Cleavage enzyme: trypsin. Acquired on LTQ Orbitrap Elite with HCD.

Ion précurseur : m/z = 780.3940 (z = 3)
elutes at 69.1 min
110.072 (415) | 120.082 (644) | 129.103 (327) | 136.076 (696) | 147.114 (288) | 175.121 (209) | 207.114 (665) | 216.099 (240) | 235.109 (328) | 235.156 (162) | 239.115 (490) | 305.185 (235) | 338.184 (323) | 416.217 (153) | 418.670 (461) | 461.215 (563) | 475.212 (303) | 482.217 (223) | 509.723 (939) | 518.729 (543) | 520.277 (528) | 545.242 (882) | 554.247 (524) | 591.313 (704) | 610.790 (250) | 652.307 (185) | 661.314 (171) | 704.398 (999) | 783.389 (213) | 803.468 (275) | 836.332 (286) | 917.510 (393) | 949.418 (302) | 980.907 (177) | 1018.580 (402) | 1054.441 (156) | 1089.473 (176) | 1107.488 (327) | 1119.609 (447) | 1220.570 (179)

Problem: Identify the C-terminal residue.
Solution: The residue is lysine (K).

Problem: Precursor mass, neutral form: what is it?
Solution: By the relation M = (m/z − 1.00728) × 3, M is 2338.160 Da.

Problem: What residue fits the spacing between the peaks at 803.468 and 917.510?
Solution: It works out to 114.042, which fits asparagine (N) (residue mass 114.043).

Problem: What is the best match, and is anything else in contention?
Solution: SEHSHSNGISALTTNVLASQSAK [near certain]

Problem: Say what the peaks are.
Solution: 110.072: imm(H), 129.103: y1-H2O, 147.114: y1, 216.099: TN internal, 305.185: y3, 416.217: y4-NH3, 418.670: b8²⁺, 475.212: b9²⁺, 509.723: b10-H2O²⁺, 518.729: b10²⁺, 520.277: y5, 545.242: b11-H2O²⁺, 554.247: b11²⁺, 591.313: y6, 610.790: b12²⁺, 652.307: b13-H2O²⁺, 661.314: b13²⁺, 704.398: y7, 803.468: y8, 836.332: b8, 917.510: y9, 949.418: b9, 1089.473: b11-H2O, 1107.488: b11, 1119.609: y11, 1220.570: b12

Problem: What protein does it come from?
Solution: Cytochrome b-c1 complex reductase subunit, mitochondrial (COR1, A0A1D8PP59), residues 55 to 77.